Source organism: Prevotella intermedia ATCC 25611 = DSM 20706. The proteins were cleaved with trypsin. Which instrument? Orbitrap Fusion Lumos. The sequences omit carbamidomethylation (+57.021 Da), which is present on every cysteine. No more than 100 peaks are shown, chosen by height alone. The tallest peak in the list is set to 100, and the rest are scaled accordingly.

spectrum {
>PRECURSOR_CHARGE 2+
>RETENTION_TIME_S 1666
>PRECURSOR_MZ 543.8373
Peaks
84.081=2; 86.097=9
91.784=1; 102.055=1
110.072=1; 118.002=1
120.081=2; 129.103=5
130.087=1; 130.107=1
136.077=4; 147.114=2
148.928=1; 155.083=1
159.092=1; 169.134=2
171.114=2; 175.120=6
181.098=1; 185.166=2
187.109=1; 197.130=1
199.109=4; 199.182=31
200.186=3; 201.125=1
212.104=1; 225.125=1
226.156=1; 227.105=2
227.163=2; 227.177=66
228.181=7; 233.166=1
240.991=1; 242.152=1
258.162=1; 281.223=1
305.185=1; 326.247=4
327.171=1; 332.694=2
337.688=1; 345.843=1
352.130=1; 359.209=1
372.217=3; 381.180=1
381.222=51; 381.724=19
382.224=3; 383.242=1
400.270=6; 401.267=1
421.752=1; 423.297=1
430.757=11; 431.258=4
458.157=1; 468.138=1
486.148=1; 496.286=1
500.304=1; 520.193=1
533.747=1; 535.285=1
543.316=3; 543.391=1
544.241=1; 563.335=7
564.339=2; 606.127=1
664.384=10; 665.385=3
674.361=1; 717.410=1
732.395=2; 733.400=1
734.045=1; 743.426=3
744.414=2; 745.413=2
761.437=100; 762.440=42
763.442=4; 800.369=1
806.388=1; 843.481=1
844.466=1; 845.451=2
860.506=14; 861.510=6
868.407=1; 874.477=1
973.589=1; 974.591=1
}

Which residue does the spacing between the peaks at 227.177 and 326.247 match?
The residue matching the gap of 99.070 is valine (V), residue mass 99.068.

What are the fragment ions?
84.081 = immonium K-NH3, 86.097 = immonium L/I, 136.077 = immonium Y, 169.134 = VP-CO internal, 171.114 = PT-CO internal, 175.120 = y1, 181.098 = PT-H2O internal, 197.130 = VP internal, 199.109 = PT internal, 199.182 = a2, 200.186 = a2 isotope, 226.156 = PK internal, 227.177 = b2, 228.181 = b2 isotope, 326.247 = b3, 332.694 = y5++, 372.217 = y6-H2O++, 381.222 = y6++, 381.724 = y6++ isotope, 382.224 = y6++ 2nd isotope, 383.242 = y3-NH3, 400.270 = y3, 421.752 = y7-H2O++, 423.297 = b4, 430.757 = y7++, 431.258 = y7++ isotope, 563.335 = y4, 564.339 = y4 isotope, 664.384 = y5, 665.385 = y5 isotope, 743.426 = y6-H2O, 744.414 = y6-NH3, 745.413 = y6-NH3 isotope, 761.437 = y6, 762.440 = y6 isotope, 763.442 = y6 2nd isotope, 843.481 = y7-NH3, 860.506 = y7, 861.510 = y7 isotope, 973.589 = y8, 974.591 = y8 isotope

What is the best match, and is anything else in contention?
LLVPTYPKR [0.99]

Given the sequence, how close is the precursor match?
The m/z calculates to 543.8371, so the error is +0.3 ppm.

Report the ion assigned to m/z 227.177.
The peak at m/z 227.177 is the ion b2, which here means the first 2 residues (LL), charge 1+.